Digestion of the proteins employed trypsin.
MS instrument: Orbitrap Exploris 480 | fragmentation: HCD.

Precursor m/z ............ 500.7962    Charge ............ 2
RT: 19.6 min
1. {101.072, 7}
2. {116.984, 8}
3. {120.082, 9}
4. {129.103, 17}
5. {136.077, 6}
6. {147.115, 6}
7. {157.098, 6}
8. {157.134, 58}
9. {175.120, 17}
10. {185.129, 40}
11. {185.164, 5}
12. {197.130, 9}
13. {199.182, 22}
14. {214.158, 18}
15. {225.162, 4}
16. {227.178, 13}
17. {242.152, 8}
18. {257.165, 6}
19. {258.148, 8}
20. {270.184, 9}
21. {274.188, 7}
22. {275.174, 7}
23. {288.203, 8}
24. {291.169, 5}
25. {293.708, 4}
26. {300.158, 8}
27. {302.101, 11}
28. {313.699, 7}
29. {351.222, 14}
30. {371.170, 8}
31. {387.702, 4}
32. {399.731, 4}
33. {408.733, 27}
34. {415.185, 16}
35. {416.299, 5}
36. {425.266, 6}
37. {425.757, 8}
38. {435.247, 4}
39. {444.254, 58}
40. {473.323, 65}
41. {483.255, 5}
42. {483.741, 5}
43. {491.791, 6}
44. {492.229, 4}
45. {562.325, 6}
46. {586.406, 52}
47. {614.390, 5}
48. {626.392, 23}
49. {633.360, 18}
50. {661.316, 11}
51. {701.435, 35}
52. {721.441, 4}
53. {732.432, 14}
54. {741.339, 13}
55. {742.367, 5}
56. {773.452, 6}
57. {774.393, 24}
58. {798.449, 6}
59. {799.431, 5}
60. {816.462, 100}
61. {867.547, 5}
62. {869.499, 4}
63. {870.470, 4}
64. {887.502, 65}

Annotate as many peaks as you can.
y1 at 175.120 | y2 at 288.203 | y3 at 416.299 | y4 at 473.323 | y5 at 586.406 | y5(2+) at 293.708 | y6 at 701.435 | y6(2+) at 351.222 | y7 at 816.462 | y7(2+) at 408.733 | y8 at 887.502 | y8(2+) at 444.254 | b2 at 185.129 | b3 at 300.158 | b4 at 415.185 | y7-H2O at 798.449 | y7-NH3 at 799.431 | y7-H2O(2+) at 399.731 | y8-NH3 at 870.470 | y8-H2O(2+) at 435.247 | a2 at 157.134 | precursor-H2O(2+) at 491.791 | internal ADD at 302.101

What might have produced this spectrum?
LADDLGKIR (prob. 0.99)